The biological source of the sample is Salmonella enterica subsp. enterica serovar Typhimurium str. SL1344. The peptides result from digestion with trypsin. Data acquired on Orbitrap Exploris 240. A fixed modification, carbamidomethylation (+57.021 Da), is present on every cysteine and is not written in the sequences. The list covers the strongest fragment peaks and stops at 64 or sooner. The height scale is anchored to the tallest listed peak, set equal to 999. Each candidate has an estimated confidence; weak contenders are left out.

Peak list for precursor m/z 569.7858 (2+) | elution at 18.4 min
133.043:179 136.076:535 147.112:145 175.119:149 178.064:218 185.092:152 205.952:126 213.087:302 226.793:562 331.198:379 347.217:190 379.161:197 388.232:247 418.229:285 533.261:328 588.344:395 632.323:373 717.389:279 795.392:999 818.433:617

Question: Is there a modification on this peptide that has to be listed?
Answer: None to report.

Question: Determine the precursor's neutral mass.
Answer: It is 1137.557 Da, since (m/z − 1.00728) × 2 gives that value.

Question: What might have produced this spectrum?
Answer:
- ETIYVDSPSK	0.99

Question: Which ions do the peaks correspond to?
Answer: 795.39 [y7], 136.08 [Imm-Y], 331.20 [y3], 632.32 [y6], 533.26 [y5], 213.09 [b2-H2O], 418.23 [y4], 185.09 [int. SP], 147.11 [y1]
Apparently also in the isolation window: CCTESLVNR [z=2] - 175.12 [y1], 388.23 [y3], 588.34 [y5], 717.39 [y6], 818.43 [y7]